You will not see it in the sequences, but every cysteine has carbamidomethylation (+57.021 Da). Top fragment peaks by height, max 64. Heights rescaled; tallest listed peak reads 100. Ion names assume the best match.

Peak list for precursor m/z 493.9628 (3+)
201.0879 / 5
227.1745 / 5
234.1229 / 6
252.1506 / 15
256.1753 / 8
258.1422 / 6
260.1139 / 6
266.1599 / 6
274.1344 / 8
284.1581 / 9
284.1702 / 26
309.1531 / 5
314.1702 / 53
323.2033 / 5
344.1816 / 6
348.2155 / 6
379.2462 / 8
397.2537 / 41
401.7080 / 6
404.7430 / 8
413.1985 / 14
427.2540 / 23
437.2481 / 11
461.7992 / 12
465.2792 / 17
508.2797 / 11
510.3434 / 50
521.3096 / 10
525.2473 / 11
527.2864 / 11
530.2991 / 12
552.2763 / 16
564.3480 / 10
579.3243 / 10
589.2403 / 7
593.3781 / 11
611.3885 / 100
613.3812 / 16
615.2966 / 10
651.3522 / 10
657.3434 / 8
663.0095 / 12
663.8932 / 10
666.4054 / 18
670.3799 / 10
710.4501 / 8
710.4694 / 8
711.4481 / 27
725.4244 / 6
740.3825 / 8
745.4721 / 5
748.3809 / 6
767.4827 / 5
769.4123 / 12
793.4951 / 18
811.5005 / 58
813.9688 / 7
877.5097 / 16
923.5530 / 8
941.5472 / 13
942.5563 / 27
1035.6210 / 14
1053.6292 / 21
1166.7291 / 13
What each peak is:
| m/z | ion |
|---|---|
| 284.17 | y2+ +HK |
| 397.25 | y3+ +I |
| 510.34 | y4+ +L |
| 611.39 | y5+ +T |
| 710.45 | y6+ +V |
| 811.50 | y7+ +T |
| 1053.63 | y9+ +LE |
| 1166.73 | y10+ +L |
| 314.17 | b3+ +IAE |
| 427.25 | b4+ +L |
| 266.16 | y2-H2O+ |
| 379.25 | y3-H2O+ |
| 593.38 | y5-H2O+ |
| 793.50 | y7-H2O+ |
| 1035.62 | y9-H2O+ |
| 201.09 | int AE |
| 227.17 | int LL |
| 344.18 | int LET |
| 465.28 | int TLIH |
Sequence: IAELLETVTLIHK [99%]
Mods: none; Chemical formula: C68H118N16O20; Precursor error: -2.9 ppm; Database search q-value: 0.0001; Source protein: Ubiquitin carboxyl-terminal hydrolase 10 (Usp10, P52479); Taxon: Mus musculus; Measured neutral mass: 1478.867 Da; Residues the ladder does not order: I1-E3, L5-E6, H12-K13

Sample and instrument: The specimen is from Mus musculus. Sample conditions: treatment: proximity-dependent biotinylation of Lima1 interactors; extract: anti-biotin antibody enrichment of biotinylated peptides. The sample was digested using trypsin. Run on timsTOF Pro. Where isotope peaks gave a fragment's charge, it was converted to its singly charged m/z.